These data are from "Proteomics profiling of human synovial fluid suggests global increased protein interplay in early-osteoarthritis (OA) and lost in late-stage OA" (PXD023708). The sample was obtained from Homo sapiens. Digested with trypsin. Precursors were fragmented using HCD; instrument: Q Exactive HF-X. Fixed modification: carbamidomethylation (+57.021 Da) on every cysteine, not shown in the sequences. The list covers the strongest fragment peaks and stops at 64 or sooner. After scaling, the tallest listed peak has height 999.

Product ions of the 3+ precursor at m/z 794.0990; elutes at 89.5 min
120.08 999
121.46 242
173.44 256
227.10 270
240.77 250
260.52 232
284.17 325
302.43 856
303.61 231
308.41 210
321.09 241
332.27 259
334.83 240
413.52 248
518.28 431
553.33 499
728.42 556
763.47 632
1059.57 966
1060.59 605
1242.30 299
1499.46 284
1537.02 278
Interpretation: [Delta:H(2)C(2)]-KGEVLPLPEANFPSFPLPHHK - unlikely
Neutral mass: 2379.275 Da
Assignments:
120.08 999 imm. F
121.46 242 none
173.44 256 none
227.10 270 internal PE
240.77 250 none
260.52 232 none
284.17 325 y2
302.43 856 none
303.61 231 none
308.41 210 none
321.09 241 none
332.27 259 none
334.83 240 none
413.52 248 none
518.28 431 y4
553.33 499 b5
728.42 556 y6
763.47 632 b7
1059.57 966 y9
1060.59 605 b10
1242.30 299 none
1499.46 284 none
1537.02 278 none